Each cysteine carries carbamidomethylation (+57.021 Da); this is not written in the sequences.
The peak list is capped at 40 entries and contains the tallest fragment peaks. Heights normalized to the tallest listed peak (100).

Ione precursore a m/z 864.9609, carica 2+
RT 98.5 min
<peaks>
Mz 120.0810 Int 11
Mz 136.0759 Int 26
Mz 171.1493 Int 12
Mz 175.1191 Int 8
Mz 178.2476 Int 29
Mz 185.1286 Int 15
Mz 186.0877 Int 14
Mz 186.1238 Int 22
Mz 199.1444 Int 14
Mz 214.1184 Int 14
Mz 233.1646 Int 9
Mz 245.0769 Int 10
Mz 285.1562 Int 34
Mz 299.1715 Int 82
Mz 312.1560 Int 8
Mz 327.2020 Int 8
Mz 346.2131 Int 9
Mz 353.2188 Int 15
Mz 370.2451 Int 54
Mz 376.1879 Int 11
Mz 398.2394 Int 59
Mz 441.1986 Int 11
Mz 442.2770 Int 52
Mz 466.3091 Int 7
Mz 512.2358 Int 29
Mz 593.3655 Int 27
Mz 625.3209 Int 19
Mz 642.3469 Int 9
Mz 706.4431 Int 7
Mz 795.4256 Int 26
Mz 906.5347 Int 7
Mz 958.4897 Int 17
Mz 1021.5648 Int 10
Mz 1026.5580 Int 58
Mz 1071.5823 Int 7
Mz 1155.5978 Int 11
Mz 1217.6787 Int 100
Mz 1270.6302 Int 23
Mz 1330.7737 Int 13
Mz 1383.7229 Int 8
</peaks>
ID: VVFLDEPTSALDPLGR
Posterior probability: 0.90
Molecular formula: C78H125N19O25 | Calculated mass: 1727.9094 Da | Error: -1.2 ppm | Intensity explained: 24% | Bonds covered: 7 of 15 | Stretches of unproven order: P7-D12, P13-G15
Annotation: 175.1191 -> y1 | 442.2770 -> y4 | 1026.5580 -> y10 | 1155.5978 -> y11 | 1270.6302 -> y12 | 1383.7229 -> y13 | 199.1444 -> b2 | 346.2131 -> b3 | 171.1493 -> a2 | 376.1879 -> internal-FLD | 120.0810 -> Imm-F

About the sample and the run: In terms of species, the sample is from Moorella thermoacetica ATCC 39073. Conditions of this sample: strain: ATCC 39073. Proteolysis was carried out with trypsin. The spectra come from Orbitrap Fusion Lumos, and fragmentation was by HCD.